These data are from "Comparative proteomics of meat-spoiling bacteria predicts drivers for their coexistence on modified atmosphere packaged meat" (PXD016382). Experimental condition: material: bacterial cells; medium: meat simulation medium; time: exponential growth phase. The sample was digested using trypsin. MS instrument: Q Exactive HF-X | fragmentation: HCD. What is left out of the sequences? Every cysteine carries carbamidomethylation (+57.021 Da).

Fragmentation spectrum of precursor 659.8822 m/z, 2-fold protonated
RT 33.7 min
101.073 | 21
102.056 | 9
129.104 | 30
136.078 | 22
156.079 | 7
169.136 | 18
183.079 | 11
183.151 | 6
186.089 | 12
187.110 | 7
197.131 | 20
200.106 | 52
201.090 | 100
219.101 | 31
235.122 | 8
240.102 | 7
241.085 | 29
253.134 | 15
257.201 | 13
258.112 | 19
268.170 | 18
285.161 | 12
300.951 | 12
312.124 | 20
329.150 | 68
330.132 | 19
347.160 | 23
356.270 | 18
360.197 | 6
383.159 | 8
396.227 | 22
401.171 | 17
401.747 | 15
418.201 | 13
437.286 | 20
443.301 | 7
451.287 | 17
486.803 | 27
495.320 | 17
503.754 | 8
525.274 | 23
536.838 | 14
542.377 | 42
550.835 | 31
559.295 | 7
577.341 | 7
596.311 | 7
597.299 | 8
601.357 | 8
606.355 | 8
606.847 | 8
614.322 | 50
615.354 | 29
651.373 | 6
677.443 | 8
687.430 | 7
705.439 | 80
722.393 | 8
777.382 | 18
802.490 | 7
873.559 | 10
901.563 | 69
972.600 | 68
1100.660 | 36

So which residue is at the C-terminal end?
A, that is, alanine.

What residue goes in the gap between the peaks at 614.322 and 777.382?
The gap is 163.060, which matches tyrosine (Y), residue mass 163.063.

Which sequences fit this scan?
KKVSVYPVAQEA, very strong, 99%

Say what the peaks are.
y2 +EA = 219.101, y3 +Q = 347.160, y4 +A = 418.201, y6 +PV = 614.322, y7 +Y = 777.382, b2 +KK = 257.201, b3 +V = 356.270, b4 +S = 443.301, b5 +V = 542.377, b6 +Y = 705.439, b7 +P = 802.490, b7++ = 401.747, b8 +V = 901.563, b8++ = 451.287, b9 +A = 972.600, b9++ = 486.803, b10 +Q = 1100.660, b10++ = 550.835, b11++ +E = 615.354, y2-H2O = 201.090, y3-H2O = 329.150, y3-NH3 = 330.132, y4-NH3 = 401.171, y6-H2O = 596.311, y6-NH3 = 597.299, b6-H2O = 687.430, b11-H2O++ = 606.355, b11-NH3++ = 606.847, a6 = 677.443, p-NH3++ = 651.373, internal PV-CO = 169.136, internal VS = 187.110, internal PV = 197.131, internal AQ = 200.106, internal QE-H2O = 240.102, internal QE = 258.112, internal PVA = 268.170, internal VYP = 360.197, internal PVAQ = 396.227, internal PVAQE = 525.274, imm Q = 101.073, imm E = 102.056, imm Y = 136.078

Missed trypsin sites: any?
2: after K1 and K2.

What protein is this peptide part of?
Large ribosomal subunit protein bL27 (rpmA, A0A1D2LZK1, Brochothrix thermosphacta), residues 86 to 97.